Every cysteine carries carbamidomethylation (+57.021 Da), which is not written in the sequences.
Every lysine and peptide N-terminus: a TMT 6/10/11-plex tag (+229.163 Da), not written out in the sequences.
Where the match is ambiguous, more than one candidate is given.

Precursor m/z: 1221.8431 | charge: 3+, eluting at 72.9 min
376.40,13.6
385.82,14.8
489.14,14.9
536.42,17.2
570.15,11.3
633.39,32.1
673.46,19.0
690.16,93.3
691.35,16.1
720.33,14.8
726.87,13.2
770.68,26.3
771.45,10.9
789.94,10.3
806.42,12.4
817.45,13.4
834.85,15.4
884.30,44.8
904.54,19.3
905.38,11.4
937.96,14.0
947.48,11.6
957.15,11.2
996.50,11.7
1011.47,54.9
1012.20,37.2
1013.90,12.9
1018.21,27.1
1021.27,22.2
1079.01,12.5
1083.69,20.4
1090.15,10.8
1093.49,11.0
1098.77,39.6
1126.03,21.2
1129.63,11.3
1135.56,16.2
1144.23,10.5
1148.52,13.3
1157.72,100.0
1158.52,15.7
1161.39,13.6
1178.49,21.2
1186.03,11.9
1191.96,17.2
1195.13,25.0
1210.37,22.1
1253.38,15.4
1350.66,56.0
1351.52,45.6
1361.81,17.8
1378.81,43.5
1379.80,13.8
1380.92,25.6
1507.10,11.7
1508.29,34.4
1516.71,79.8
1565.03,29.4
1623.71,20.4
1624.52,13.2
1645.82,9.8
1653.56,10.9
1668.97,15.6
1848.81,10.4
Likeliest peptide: QCDGVDNCGDGTDEEDCEPPTAQNPHCK (prob. 99%)
PTMs: only the fixed ones
Elemental formula: C138[13C]8H225N41[15N]2O59S4
Calculated monoisotopic mass: 3662.5020 Da
Precursor mass error: +1.5 ppm
Share of listed intensity explained: 55%
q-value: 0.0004
From protein: Prolow-density lipoprotein receptor-related protein 1 (Lrp1, Q91ZX7)
Organism: Mus musculus
Neutral mass: 3662.507 Da
What each peak is:
376.40,13.6 y1
385.82,14.8 y4++
489.14,14.9 ?
536.42,17.2 y2
570.15,11.3 ?
633.39,32.1 b3
673.46,19.0 y3
690.16,93.3 y10++ or b4
691.35,16.1 ?
720.33,14.8 ?
726.87,13.2 ?
770.68,26.3 y4
771.45,10.9 ?
789.94,10.3 ?
806.42,12.4 ?
817.45,13.4 ?
834.85,15.4 ?
884.30,44.8 y5
904.54,19.3 b6
905.38,11.4 b6 iso1
937.96,14.0 ?
947.48,11.6 ?
957.15,11.2 ?
996.50,11.7 ?
1011.47,54.9 y25+++
1012.20,37.2 ?
1013.90,12.9 ?
1018.21,27.1 ?
1021.27,22.2 y15++
1079.01,12.5 ?
1083.69,20.4 y7
1090.15,10.8 ?
1093.49,11.0 ?
1098.77,39.6 ?
1126.03,21.2 ?
1129.63,11.3 ?
1135.56,16.2 ?
1144.23,10.5 ?
1148.52,13.3 ?
1157.72,100.0 y18++
1158.52,15.7 ?
1161.39,13.6 ?
1178.49,21.2 b8
1186.03,11.9 ?
1191.96,17.2 b19++
1195.13,25.0 ?
1210.37,22.1 ?
1253.38,15.4 ?
1350.66,56.0 b10
1351.52,45.6 b10 iso1
1361.81,17.8 y10-NH3
1378.81,43.5 y10
1379.80,13.8 y10 iso1
1380.92,25.6 y22++
1507.10,11.7 ?
1508.29,34.4 ?
1516.71,79.8 ?
1565.03,29.4 b26++ or y26-H2O++
1623.71,20.4 b13
1624.52,13.2 b13 iso1
1645.82,9.8 ?
1653.56,10.9 y27++
1668.97,15.6 ?
1848.81,10.4 ?

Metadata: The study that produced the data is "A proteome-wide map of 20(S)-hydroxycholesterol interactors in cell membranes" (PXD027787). Source species: Mus musculus. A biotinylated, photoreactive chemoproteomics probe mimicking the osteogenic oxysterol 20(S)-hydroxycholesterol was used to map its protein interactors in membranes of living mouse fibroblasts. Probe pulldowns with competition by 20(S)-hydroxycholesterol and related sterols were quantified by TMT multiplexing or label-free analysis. Sample conditions: strain: NIH3T3; material: cell lysate; extract: biotinylated 20(S)-hydroxycholesterol probe pulldown; method: TMT10plex labelling, real-time search. The protease here was trypsin. Acquired with CID fragmentation. MS2 resolution: low (0.5 m/z tolerance).